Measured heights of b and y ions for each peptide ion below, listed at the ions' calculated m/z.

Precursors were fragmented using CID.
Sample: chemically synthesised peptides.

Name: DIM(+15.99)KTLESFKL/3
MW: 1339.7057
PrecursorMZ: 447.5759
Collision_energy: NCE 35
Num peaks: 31
132.102 2 y1
204.136 1 y3 2+
229.118 27 b2
247.652 2 y4 2+
260.197 2 y2
303.152 2 b5 2+
312.174 2 y5 2+
359.694 6 b6 2+
368.716 10 y6 2+
376.154 6 b3
407.265 5 y3
419.239 73 y7 2+
424.215 17 b7 2+
467.731 1 b8 2+
483.287 7 y8 2+
494.297 16 y4
504.249 1 b4
541.265 1 b9 2+
556.805 100 y9 2+
605.296 11 b5
605.313 11 b10 2+
613.347 1 y10 2+
623.340 14 y5
718.380 2 b6
736.424 1 y6
837.472 1 y7
847.423 1 b7
934.455 1 b8
965.567 1 y8
1081.523 1 b9
1112.602 1 y9

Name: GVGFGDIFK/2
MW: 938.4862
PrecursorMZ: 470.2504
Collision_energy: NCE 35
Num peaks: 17
147.113 1 y1
157.097 15 b2
214.119 4 b3
294.181 2 y2
361.187 8 b4
363.695 1 y6 2+
392.205 6 y7 2+
407.265 1 y3
418.208 1 b5
441.740 1 y8 2+
522.292 1 y4
533.235 1 b6
579.314 22 y5
646.320 2 b7
726.382 7 y6
783.404 100 y7
793.388 4 b8

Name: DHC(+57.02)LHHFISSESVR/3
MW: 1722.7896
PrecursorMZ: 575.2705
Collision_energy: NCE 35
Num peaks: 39
175.119 7 y1
181.113 1 y3 2+
207.066 2 b3 2+
253.093 20 b2
274.187 2 y2
289.151 2 y5 2+
332.137 2 b5 2+
332.667 2 y6 2+
361.219 20 y3
389.209 4 y7 2+
400.666 25 b6 2+
413.124 9 b3
462.743 3 y8 2+
474.201 53 b7 2+
490.262 8 y4
526.208 12 b4
530.743 21 b8 2+
531.272 100 y9 2+
574.259 1 b9 2+
577.294 2 y5
599.802 13 y10 2+
617.775 9 b10 2+
656.344 20 y11 2+
663.267 24 b5
664.326 92 y6
682.296 7 b11 2+
725.812 5 b12 2+
736.359 99 y12 2+
775.346 7 b13 2+
777.410 74 y7
800.326 10 b6
804.889 3 y13 2+
924.479 33 y8
947.394 2 b7
1060.478 1 b8
1061.537 6 y9
1147.510 1 b9
1198.596 1 y10
1234.542 1 b10

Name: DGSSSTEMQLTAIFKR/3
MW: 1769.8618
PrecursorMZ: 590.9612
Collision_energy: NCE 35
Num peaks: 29
173.056 2 b2
175.119 1 y1
260.088 9 b3
282.187 1 y4 2+
303.214 1 y2
317.705 1 y5 2+
347.120 3 b4
368.229 1 y6 2+
434.152 4 b5
450.282 1 y3
535.199 3 b6
554.321 11 y9 2+
563.366 10 y4
618.842 14 y10 2+
634.404 1 y5
664.242 2 b7
669.366 36 y11 2+
712.882 66 y12 2+
735.451 4 y6
756.398 100 y13 2+
795.283 3 b8
799.914 43 y14 2+
828.425 3 y15 2+
848.535 1 y7
923.341 1 b9
976.594 1 y8
1036.425 1 b10
1137.473 1 b11
1424.757 1 y12

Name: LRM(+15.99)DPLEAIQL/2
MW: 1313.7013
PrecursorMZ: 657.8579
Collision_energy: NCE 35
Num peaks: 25
260.160 19 y2
270.192 1 b2
315.157 1 b5 2+
371.699 1 b6 2+
373.245 4 y3
417.228 1 b3
436.221 1 b7 2+
444.282 4 y4
471.739 44 b8 2+
528.281 65 b9 2+
532.255 9 b4
573.324 3 y5
592.311 100 b10 2+
601.316 1 y10 2+
629.308 1 b5
686.408 1 y6
742.392 9 b6
783.461 6 y7
871.434 23 b7
898.488 1 y8
942.471 28 b8
1045.523 1 y9
1055.555 66 b9
1183.614 1 b10
1201.625 1 y10

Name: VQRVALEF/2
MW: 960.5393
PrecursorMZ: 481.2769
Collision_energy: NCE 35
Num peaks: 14
166.086 36 y1
228.134 7 b2
295.129 16 y2
334.216 6 b6 2+
384.235 47 b3
398.737 100 b7 2+
408.213 16 y3
431.743 2 y7 2+
554.341 29 b5
578.318 9 y5
667.425 79 b6
734.420 18 y6
796.468 94 b7
862.478 2 y7

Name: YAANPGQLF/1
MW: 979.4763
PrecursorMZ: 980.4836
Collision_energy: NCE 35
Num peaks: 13
279.170 1 y2
306.145 1 b3
407.229 1 y3
420.188 1 b4
464.250 1 y4
517.241 1 b5
561.303 100 y5
574.262 2 b6
675.346 20 y6
702.321 15 b7
746.383 5 y7
815.405 64 b8
817.420 1 y8

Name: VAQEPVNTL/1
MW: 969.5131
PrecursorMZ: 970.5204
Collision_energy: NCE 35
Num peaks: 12
299.171 1 b3
347.193 2 y3
428.214 7 b4
446.261 1 y4
525.267 20 b5
543.314 100 y5
624.335 19 b6
672.356 12 y6
738.378 25 b7
800.415 18 y7
839.426 40 b8
871.452 1 y8

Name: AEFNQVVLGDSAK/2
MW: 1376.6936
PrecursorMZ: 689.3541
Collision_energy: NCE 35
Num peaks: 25
201.087 2 b2
218.150 1 y2
305.182 13 y3
345.195 1 y7 2+
348.155 4 b3
420.209 12 y4
462.198 6 b4
477.230 76 y5
515.780 2 y10 2+
589.314 57 y11 2+
590.257 100 b5
590.314 100 y6
689.325 2 b6
689.383 2 y7
788.394 72 b7
788.451 72 y8
901.478 30 b8
916.510 19 y9
958.499 8 b9
1030.553 23 y10
1073.526 7 b10
1160.558 5 b11
1177.621 16 y11
1231.595 2 b12
1306.664 1 y12

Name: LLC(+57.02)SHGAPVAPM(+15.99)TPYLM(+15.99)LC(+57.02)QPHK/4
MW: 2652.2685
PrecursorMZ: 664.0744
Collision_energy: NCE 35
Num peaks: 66
227.175 1 b2
255.145 1 y4 2+
261.471 1 y6 3+
284.172 1 y2
306.152 1 b5 2+
310.483 1 y7 3+
335.160 1 y5 2+
348.177 1 y8 3+
370.181 1 b7 2+
381.224 1 y3
387.206 1 b3
391.703 1 y6 2+
402.532 1 y9 3+
418.708 2 b8 2+
434.883 1 y10 3+
465.220 1 y7 2+
468.242 5 b9 2+
468.565 5 y11 3+
474.238 1 b4
503.761 11 b10 2+
509.283 1 y4
517.577 1 y12 3+
521.762 1 y8 2+
549.928 100 y13 3+
552.287 1 b11 2+
573.607 17 y14 3+
603.294 1 y9 2+
606.630 1 y15 3+
611.297 1 b5
625.805 1 b12 2+
638.981 24 y16 3+
651.820 5 y10 2+
669.314 1 y5
676.328 1 b13 2+
702.344 3 y11 2+
727.353 1 y19 3+
739.356 9 b7
756.364 1 y20 3+
775.862 2 y12 2+
782.398 2 y6
806.387 1 b15 2+
809.707 15 y21 3+
824.388 65 y13 2+
836.395 1 b22 3+
836.408 1 b8
847.402 2 y22 3+
859.907 8 y14 2+
862.929 1 b16 2+
909.441 1 y15 2+
929.433 1 y7
935.477 5 b9
936.446 3 b17 2+
957.967 3 y16 2+
993.486 1 y17 2+
1006.514 26 b10
1021.997 1 y18 2+
1042.517 1 y8
1090.526 1 y19 2+
1103.567 1 b11
1185.559 1 b21 2+
1205.581 1 y9
1214.057 1 y21 2+
1250.602 1 b12
1302.633 1 y10
1351.650 1 b13
1403.681 1 y11

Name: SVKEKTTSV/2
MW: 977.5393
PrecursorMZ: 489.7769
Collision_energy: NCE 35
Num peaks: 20
187.108 8 b2
205.118 7 y2
268.158 1 y5 2+
286.674 1 b5 2+
306.166 2 y3
315.203 2 b3
337.198 1 b6 2+
396.727 100 y7 2+
407.214 2 y4
431.237 8 b8 2+
444.245 8 b4
446.261 7 y8 2+
535.309 11 y5
572.340 5 b5
664.351 33 y6
673.388 3 b6
774.436 10 b7
792.446 37 y7
861.468 2 b8
891.515 1 y8

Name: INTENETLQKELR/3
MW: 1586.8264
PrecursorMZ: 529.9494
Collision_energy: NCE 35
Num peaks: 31
175.119 1 y1
209.126 1 y3 2+
228.134 10 b2
273.174 1 y4 2+
288.203 2 y2
329.182 2 b3
337.203 1 y5 2+
393.745 1 y6 2+
417.246 2 y3
444.269 6 y7 2+
458.225 1 b4
508.790 3 y8 2+
545.341 1 y4
565.812 17 y9 2+
572.267 1 b5
586.301 1 b10 2+
630.333 9 y10 2+
650.823 1 b11 2+
673.399 2 y5
680.857 100 y11 2+
701.310 2 b6
707.365 1 b12 2+
737.878 37 y12 2+
786.483 1 y6
802.358 1 b7
887.531 1 y7
915.442 1 b8
1016.573 1 y8
1043.500 1 b9
1130.616 1 y9
1300.638 1 b11